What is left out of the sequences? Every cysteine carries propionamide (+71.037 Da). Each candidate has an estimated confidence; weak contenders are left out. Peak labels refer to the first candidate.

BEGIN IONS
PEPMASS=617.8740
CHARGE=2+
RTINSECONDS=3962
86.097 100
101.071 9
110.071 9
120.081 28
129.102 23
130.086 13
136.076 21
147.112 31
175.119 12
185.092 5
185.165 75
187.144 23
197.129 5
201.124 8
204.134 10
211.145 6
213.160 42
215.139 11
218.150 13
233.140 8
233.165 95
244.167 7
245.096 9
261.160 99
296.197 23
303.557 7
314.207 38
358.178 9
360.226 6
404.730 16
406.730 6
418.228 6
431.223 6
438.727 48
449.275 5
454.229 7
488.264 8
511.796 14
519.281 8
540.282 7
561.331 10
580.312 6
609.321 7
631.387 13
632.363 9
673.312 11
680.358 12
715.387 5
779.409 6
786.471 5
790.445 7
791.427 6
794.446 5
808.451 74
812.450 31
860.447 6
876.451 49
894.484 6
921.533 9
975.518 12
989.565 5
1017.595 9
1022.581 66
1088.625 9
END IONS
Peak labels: 147.112 (y1+); 218.150 (y2+); 808.451 (y7+); 404.730 (y7++); 921.533 (y8+); 1022.581 (y9+); 511.796 (y9++); 213.160 (b2+); 314.207 (b3+); 1017.595 (b9+); 1088.625 (b10+); 129.102 (y1-H2O+); 130.086 (y1-NH3+); 201.124 (y2-NH3+); 790.445 (y7-H2O+); 791.427 (y7-NH3+); 296.197 (b3-H2O+); 185.165 (a2+); 187.144 (internal IT-CO); 197.129 (internal IT-H2O); 215.139 (internal IT); 86.097 (Imm-L/I); 136.076 (Imm-Y)
Putative IDs: {"VITLYKDALAK": "99%"}
PTMs: none
Elemental formula: C58H99N13O16
Calculated mass: 1233.7333 Da
Intensity explained: 51%
Neutral mass: 1233.733 Da
Residues the ladder does not order: V1-I2, Y5-L9
Probable second peptide in the scan: FIVPM[Oxidation]LTVDGK, charge 2, m/z 618.34; its peaks: 204.134 (y2+); 261.160 (b2+); 360.226 (b3+); 418.228 (y4+); 632.363 (y6+); 876.451 (y8+); 975.518 (y9+)

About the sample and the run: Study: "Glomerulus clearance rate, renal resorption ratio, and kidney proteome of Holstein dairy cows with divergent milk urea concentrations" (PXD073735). The sample comes from Bos taurus. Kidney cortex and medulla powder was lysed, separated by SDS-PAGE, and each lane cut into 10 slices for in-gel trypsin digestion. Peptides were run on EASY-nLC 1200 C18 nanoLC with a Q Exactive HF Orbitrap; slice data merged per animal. The sample: strain: German Holstein; material: kidney cortex and medulla; medium: total mixed ration, 15% crude protein. The protein sample was treated with trypsin for digestion. Recorded on Q Exactive HF.